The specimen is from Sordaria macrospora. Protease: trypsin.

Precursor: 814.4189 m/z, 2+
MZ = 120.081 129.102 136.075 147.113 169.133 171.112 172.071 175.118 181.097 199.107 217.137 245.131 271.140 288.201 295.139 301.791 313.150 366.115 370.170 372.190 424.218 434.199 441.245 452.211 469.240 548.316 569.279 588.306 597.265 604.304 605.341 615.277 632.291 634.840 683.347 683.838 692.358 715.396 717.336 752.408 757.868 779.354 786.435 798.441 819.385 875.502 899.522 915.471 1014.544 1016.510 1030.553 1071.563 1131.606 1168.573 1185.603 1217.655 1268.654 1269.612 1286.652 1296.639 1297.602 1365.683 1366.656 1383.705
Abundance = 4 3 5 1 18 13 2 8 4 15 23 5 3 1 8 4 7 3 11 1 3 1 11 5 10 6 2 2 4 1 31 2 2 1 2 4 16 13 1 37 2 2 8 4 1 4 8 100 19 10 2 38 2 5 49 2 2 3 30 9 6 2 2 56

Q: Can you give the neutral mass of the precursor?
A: 1626.823 Da [(m/z − 1.00728) × 2].

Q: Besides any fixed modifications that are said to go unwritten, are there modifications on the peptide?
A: No, there is none to report.

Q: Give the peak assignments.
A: 120.08: imm F | 136.08: imm Y | 171.11: int PT-CO | 172.07: int NG | 175.12: y_1 | 181.10: int PT-H2O | 199.11: int PT | 217.14: a_2 | 245.13: b_2 | 271.14: int NGV | 288.20: y_2 | 295.14: int PTN-H2O | 313.15: int PTN | 370.17: int PTNG | 372.19: int TNGV | 469.24: int PTNGV | 548.32: y_4 | 588.31: y_5-NH3 | 597.27: b_6-NH3 | 605.34: y_5 | 683.35: y_12-H2O(2+) | 683.84: y_12-NH3(2+) | 692.36: y_12(2+) | 752.41: y_6 | 757.87: y_13(2+) | 915.47: y_7 | 1014.54: y_8 | 1071.56: y_9 | 1168.57: y_10-NH3 | 1185.60: y_10 | 1268.65: y_11-H2O | 1269.61: y_11-NH3 | 1286.65: y_11 | 1365.68: y_12-H2O | 1366.66: y_12-NH3 | 1383.71: y_12

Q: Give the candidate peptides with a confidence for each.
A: IMPTNGVYFGPYLR (99%)

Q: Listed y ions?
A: y1, y2, y4, y5, y6, y7, y8, y9, y10, y11, y12 and y13.